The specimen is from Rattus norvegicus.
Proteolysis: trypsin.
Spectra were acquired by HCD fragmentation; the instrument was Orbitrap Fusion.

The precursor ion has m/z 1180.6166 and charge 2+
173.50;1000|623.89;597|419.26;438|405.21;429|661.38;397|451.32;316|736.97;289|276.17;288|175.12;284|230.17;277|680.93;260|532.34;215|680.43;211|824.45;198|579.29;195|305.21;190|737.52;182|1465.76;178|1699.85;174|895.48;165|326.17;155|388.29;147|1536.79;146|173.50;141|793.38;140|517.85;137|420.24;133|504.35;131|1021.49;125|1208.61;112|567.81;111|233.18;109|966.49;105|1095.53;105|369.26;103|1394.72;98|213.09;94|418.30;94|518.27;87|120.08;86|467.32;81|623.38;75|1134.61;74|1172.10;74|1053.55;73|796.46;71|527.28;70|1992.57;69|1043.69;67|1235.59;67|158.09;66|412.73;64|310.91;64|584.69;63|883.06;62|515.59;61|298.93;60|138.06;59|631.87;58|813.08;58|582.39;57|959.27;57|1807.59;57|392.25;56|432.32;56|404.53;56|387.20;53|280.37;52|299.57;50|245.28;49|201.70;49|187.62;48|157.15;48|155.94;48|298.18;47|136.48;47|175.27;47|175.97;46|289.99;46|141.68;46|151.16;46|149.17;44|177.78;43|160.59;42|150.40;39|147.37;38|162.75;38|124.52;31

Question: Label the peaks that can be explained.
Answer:
- 158.09: y1-NH3+
- 175.12: y1+
- 276.17: y2+
- 305.21: whole tag
- 387.20: y3-H2O+
- 405.21: y3+
- 419.26: b1+
- 504.35: a2+
- 532.34: b2+
- 661.38: b3+
- 796.46: a4+
- 824.45: b4+
- 895.48: b5+
- 966.49: y8+
- 1053.55: b7+
- 1095.53: y9+
- 1134.61: b8-H2O+
- 1172.10: precursor-NH3++
- 1208.61: y10+
- 1536.79: y14+
- 1699.85: y15+

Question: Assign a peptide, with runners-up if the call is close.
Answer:
- [+304.2071]-NIEYAASVLEAVYIDETR 99%

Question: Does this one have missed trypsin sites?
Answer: Zero.

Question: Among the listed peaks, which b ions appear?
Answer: b1, b2, b3, b4, b5 and b7.

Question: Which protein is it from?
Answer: Phosphodiesterase (Pde1a, A0A8I5Y792), residues 78 to 95; number of other genes with the same peptide: 1.